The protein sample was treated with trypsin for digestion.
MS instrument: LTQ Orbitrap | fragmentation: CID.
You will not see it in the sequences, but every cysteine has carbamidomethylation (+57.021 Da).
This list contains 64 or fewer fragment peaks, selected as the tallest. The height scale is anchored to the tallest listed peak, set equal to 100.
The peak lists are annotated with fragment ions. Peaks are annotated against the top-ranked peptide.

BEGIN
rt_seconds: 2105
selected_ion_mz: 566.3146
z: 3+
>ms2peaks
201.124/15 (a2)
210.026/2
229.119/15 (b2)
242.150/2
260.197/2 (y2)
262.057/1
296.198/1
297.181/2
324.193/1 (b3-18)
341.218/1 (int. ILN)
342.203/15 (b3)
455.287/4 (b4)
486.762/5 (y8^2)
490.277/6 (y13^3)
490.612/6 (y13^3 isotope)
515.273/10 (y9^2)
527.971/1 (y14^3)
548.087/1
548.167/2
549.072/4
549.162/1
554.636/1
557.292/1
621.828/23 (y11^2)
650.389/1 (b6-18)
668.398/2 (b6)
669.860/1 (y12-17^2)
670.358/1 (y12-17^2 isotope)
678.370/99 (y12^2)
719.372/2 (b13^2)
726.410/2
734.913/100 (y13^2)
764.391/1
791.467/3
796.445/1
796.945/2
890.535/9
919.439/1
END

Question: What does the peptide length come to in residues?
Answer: A total of 15 residues.

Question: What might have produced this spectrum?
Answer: DLILNVGYSHPVEIK
Chance of being right: 0.99